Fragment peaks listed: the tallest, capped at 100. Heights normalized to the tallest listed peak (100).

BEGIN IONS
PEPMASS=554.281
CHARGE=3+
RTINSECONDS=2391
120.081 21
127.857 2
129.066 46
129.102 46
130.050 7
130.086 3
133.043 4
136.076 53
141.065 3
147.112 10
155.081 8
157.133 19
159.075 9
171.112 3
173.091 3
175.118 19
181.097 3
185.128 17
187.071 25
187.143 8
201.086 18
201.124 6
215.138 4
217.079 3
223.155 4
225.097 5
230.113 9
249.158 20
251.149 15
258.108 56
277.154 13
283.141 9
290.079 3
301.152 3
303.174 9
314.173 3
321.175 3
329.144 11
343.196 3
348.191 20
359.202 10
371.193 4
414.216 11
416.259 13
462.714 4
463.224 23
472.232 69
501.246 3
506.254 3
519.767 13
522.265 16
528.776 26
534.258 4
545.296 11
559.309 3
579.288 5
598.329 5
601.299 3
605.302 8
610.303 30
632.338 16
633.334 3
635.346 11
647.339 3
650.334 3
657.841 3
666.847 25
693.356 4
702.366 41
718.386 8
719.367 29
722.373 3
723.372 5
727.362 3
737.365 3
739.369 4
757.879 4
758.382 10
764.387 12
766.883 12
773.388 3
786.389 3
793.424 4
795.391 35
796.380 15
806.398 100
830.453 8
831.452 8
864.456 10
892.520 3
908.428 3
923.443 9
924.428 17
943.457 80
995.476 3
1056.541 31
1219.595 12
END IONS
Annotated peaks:
y1 +R: 175.12
y2 +Q: 303.17
y3 +L: 416.26
y4 +E: 545.30
y5 +S: 632.34
y6 +S: 719.37
y7 +S: 806.40
y8 +H: 943.46
y8++: 472.23
y9 +L: 1056.54
y9++: 528.78
y10 +Y: 1219.60
y10++: 610.30
y11++ +L: 666.85
y12++ +A: 702.37
y13++ +E: 766.88
y14++ +G: 795.39
b2 +AG: 129.07
b3 +E: 258.11
b4 +A: 329.14
b7 +LYL: 718.39
y8-H2O++: 463.22
y9-H2O++: 519.77
y10-H2O++: 601.30
y11-H2O++: 657.84
y12-H2O++: 693.36
y13-H2O++: 757.88
y13-NH3++: 758.38
y14-H2O++: 786.39
b10-H2O++: 506.25
a3: 230.11
a4: 301.15
AL-CO internal: 157.13
GE-CO internal: 159.08
EA-CO internal: 173.09
AL internal: 185.13
GE internal: 187.07
EA internal: 201.09
LH-CO internal: 223.16
HS internal: 225.10
LY-CO internal: 249.16
LH internal: 251.15
LY internal: 277.15
ALY internal: 348.19
ELQ internal: 371.19
YLHS internal: 501.25
Imm-Y: 136.08
Peptide: AGEALYLHSSSELQR, probability 0.99
PTMs: none | Residues the ladder does not order: none

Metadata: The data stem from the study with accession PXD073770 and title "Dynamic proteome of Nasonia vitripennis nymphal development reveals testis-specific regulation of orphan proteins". The material is from Nasonia vitripennis. Tissues crushed in liquid nitrogen, lysed in PBS with 0.1% SDS and protease inhibitors; 15 µg short-run SDS-PAGE, single band in-gel reduced, alkylated, trypsin-digested; label-free nanoLC-MS/MS on Q Exactive HF. The peptides come from proteins digested with trypsin. Spectrometer: Q Exactive HF.